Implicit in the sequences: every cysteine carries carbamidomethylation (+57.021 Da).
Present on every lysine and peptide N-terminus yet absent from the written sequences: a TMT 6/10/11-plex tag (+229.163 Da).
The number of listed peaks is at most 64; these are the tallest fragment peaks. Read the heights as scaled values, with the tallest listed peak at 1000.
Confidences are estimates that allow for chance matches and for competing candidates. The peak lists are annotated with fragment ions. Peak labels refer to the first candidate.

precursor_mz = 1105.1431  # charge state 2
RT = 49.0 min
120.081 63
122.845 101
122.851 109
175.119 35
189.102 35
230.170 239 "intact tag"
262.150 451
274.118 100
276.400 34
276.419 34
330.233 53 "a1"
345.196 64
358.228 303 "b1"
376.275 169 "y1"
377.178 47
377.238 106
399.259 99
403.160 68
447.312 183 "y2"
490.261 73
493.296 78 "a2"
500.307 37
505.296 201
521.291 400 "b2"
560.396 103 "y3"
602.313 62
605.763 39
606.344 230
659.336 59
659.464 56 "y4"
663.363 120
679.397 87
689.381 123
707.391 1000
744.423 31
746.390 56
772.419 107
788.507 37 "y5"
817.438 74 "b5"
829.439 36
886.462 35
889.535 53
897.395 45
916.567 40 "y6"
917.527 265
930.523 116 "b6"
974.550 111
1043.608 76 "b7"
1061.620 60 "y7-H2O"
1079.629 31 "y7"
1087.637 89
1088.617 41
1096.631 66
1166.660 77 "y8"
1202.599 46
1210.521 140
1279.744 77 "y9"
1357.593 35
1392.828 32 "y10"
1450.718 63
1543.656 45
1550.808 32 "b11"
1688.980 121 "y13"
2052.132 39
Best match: QYPQAILSYQEVIAK 0.90
PTMs: only the fixed ones
Monoisotopic mass: 2208.2560 Da
Backbone bonds with an ion: 12 of 14

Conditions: The biological source of the sample is Oceanidesulfovibrio marinus. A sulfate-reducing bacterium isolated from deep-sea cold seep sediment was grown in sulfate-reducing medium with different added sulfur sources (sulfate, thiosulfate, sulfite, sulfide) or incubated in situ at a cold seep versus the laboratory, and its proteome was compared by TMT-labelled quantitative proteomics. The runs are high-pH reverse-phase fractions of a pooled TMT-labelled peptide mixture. Conditions of this sample: run type: fraction series; strain: CS1; material: cells. Proteins were cut into peptides with trypsin. Fragment spectra were generated by HCD and measured on Q Exactive Plus.